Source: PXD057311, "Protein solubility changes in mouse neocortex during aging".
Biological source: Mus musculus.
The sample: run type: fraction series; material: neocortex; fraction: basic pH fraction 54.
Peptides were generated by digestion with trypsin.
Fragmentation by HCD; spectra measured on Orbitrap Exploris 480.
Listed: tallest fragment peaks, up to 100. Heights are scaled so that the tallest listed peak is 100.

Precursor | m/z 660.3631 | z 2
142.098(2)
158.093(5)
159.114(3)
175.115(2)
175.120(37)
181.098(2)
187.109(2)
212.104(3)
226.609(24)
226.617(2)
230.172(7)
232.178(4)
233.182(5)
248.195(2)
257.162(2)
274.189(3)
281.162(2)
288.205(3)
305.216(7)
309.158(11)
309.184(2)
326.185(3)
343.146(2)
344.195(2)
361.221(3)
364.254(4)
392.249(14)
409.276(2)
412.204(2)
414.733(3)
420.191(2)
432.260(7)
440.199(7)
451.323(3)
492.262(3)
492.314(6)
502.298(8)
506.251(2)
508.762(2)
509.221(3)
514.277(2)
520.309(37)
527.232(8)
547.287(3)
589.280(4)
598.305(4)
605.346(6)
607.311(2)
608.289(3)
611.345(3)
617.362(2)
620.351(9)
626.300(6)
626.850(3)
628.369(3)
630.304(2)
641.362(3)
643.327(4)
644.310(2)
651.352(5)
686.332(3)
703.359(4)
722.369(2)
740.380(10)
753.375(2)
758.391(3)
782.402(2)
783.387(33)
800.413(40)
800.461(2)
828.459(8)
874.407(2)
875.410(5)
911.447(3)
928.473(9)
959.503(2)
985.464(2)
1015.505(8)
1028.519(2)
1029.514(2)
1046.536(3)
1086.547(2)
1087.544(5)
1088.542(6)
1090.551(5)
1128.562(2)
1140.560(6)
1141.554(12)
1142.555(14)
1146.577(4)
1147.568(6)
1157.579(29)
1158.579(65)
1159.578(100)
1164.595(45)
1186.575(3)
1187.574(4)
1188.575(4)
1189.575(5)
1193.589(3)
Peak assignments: {"y1 +R": 175.120, "y2 +V": 274.189, "y3 +S": 361.221, "y4 +M": 492.262, "y6 +PN": 703.359, "y7 +P": 800.413, "y8 +Q": 928.473, "b1 +[TMTpro]-S": 392.249, "b2 +Q": 520.309, "b3 +P": 617.362, "b5 +PN": 828.459, "b6 +M": 959.503, "b7 +S": 1046.536, "y1-NH3": 158.093, "y2-NH3": 257.162, "y3-NH3": 344.195, "y5-NH3": 589.280, "y6-NH3": 686.332, "y7-H2O": 782.402, "y7-NH3": 783.387, "y8-NH3": 911.447, "b2-H2O": 502.298, "b7-H2O": 1028.519, "b7-NH3": 1029.514, "a1": 364.254, "a2": 492.314, "a5": 800.461, "parent-H2O++": 651.352, "internal PPN": 309.158, "internal PNM": 343.146, "internal PPNM": 440.199, "internal PPNMS": 527.232, "internal PPNMSV": 626.300, "tag ion": 305.216}
Best candidate: [TMTpro]-SQPPNMSVR
Probability: 0.99
Monoisotopic mass: 1318.6988 Da; Share of listed intensity explained: 37%; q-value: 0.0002; Taxon: Mus musculus; Precursor neutral mass: 1318.712 Da; Order not shown by the fragments: P4-N5